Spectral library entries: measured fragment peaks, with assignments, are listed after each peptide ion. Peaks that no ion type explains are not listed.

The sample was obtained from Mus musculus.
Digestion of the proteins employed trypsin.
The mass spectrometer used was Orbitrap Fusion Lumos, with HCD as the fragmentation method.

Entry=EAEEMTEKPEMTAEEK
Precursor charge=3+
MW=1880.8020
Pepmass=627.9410
mz;Relative intensity;annotation
129.1025;63;y1-18
147.1127;12;y1
173.0919;34;a2
183.0764;25;b2-18
201.0883;17;b2
231.0990;9;int. TE
241.0826;22;int. EE-18
258.1447;13;y2-18
259.0925;32;int. EE
276.1558;18;y2
312.1186;27;b3-18
441.1631;23;b4-18
467.7104;18;y8(2+)
476.2369;14;y4
531.7592;18;y9(2+)
637.7998;10;y11-18(2+)
646.8033;52;y11(2+)
708.3214;18;y6
712.3292;69;y12(2+)
767.8444;28;y13-18(2+)
776.8459;37;y13(2+)
777.3495;45;y13(2+) iso1
832.8597;8;y14-17(2+)
841.3708;29;y14(2+)
934.4192;100;y8
1062.5012;13;y9
1292.5909;10;y11
Probability correct: 0.99

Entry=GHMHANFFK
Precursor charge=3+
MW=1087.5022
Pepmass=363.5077
mz;Relative intensity;annotation
120.0809;94;immonium F
129.1023;66;y1-18
130.0864;39;y1-17
147.1129;100;y1
167.0933;8;a2
195.0899;6;b2
221.1278;15;y3(2+)
232.0975;10;b4(2+)
294.1815;8;y2
324.6360;16;b6(2+)
326.1281;8;b3
435.1931;7;a4
463.1880;6;b4
648.2675;7;b6
Probability correct: 0.99

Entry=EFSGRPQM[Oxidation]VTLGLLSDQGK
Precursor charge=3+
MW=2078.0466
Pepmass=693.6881
mz;Relative intensity;annotation
129.1025;13;y1-18
147.1123;15;y1
249.1220;40;a2
259.1062;17;b2-18
332.1944;21;y3
466.2086;45;b8-18(2+)
534.2543;58;y5
559.2593;17;b5-18
566.2678;38;b10-18(2+)
647.3367;46;y6
760.4194;20;y7
784.3817;21;b7-18
817.4391;100;y8
869.9794;17;y17-64(2+)
870.4839;20;y17-64(2+) iso1
901.9739;52;y17(2+)
930.5219;40;y9
1030.4731;18;b9-18
1031.5787;35;y10
Probability correct: 0.99